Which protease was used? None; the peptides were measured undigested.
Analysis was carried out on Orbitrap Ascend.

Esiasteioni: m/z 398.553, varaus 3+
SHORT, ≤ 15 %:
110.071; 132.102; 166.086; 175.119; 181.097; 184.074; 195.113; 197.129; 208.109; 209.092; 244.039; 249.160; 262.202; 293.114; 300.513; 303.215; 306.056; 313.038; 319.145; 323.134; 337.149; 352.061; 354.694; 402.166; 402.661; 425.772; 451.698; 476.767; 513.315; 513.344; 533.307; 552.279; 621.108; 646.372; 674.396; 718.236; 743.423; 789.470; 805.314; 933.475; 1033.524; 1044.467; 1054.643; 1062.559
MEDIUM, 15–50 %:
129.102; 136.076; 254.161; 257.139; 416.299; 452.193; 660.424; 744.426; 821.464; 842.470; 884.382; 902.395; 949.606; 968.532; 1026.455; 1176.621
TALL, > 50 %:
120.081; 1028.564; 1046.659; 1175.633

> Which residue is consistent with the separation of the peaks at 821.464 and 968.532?
The residue matching the gap of 147.068 is phenylalanine (F), residue mass 147.068.

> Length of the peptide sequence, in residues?
Length: 9 residues.

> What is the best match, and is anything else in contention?
QPFLRTREF
Conf.: confident, 99%

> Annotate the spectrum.
120.081 imm(F) | 166.086 y1 | 208.109 b2-H2O | 209.092 b2-NH3 | 354.694 y5^2 | 552.279 y4 | 743.423 b6 | 821.464 y6 | 968.532 y7 | 1028.564 b8

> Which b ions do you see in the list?
b6 and b8.

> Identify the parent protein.
Bifunctional glutamate/proline--tRNA ligase (EPRS1, P07814), residues 1159 to 1167.

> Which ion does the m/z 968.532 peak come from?
Ion y7 is the peak at m/z 968.532: the last 7 residues (FLRTREF), charge 1+.

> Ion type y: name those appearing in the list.
y1, y4, y5, y6 and y7.